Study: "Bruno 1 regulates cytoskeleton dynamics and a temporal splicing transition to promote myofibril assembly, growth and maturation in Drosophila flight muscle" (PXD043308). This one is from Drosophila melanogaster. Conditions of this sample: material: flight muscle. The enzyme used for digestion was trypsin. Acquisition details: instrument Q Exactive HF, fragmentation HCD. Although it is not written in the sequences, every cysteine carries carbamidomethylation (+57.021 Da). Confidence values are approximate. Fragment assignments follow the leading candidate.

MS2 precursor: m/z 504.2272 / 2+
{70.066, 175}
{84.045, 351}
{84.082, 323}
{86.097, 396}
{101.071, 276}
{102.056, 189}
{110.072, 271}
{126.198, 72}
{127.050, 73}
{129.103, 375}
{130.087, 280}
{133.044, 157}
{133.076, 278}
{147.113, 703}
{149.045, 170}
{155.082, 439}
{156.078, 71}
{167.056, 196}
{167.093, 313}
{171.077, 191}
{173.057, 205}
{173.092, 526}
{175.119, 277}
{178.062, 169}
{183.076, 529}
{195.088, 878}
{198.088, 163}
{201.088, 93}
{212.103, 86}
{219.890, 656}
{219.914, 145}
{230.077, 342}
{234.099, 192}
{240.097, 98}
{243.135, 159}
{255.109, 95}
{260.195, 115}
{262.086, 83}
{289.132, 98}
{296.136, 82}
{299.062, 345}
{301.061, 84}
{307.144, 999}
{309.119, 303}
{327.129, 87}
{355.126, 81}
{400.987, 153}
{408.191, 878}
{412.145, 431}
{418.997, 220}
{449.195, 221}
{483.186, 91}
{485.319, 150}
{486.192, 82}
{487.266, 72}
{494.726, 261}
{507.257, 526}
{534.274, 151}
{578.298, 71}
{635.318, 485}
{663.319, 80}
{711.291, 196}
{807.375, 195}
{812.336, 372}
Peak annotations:
E-H2O immonium 84.045
K-NH3 immonium 84.082
a1 102.056
y1-H2O 129.103
y1-NH3 130.087
C(cam) immonium 133.044
y1 147.113
a2 173.092
b2-H2O 183.076
b2 201.088
internal GDG 230.077
b3-H2O 240.097
y2-H2O 289.132
y2 307.144
b4-H2O 355.126
y3 408.191
b5-H2O 412.145
b6-H2O 483.186
y4 507.257
y5 578.298
y6 635.318
y8 807.375
Leading candidate: EAGDGAVTCK
Posterior probability: 99%
Formula: C39H66N12O17S
Calculated mass: 1006.4390 Da
Precursor error: +0.9 ppm
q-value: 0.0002
Taxon: Drosophila melanogaster
Precursor neutral mass: 1006.440 Da
Order not shown by the fragments: E1-A2, G3-D4